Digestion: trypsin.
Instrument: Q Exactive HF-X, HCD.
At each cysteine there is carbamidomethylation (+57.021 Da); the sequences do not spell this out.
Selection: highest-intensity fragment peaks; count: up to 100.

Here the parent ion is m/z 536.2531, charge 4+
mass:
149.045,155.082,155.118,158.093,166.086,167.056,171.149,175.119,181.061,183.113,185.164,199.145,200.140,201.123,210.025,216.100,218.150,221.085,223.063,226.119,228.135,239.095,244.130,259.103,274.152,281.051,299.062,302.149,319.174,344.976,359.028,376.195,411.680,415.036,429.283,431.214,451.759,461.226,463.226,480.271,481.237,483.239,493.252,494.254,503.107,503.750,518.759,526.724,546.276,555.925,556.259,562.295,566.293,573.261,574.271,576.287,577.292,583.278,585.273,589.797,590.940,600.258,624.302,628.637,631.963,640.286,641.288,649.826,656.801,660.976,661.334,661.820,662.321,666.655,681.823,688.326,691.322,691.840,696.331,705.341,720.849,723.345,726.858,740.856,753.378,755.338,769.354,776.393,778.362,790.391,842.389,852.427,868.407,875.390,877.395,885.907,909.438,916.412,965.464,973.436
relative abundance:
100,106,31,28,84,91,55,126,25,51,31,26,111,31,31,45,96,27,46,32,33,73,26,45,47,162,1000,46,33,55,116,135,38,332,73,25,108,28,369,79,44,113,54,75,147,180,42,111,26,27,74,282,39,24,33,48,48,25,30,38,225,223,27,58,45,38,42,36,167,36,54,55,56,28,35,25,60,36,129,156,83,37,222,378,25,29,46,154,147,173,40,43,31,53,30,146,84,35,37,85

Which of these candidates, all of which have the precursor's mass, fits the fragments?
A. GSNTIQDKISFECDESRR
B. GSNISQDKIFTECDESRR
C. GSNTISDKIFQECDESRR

B. b and y ion matches: 7 for A, 15 for B and 7 for C.

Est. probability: 99%
Peak assignments: y1 = 175.119; y4 2+ = 274.152; y5 = 662.321; y6 2+ = 411.680; y8 2+ = 526.724; y9 2+ = 600.258; y10 2+ = 656.801; y11 2+ = 720.849; y12 2+ = 778.362; y13 2+ = 842.389; y14 2+ = 885.907; y14 3+ = 590.940; y15 3+ = 628.637; y16 3+ = 666.655; b3 = 259.103; y1-NH3 = 158.093; y12-H2O 2+ = 769.354; y14-NH3 2+ = 877.395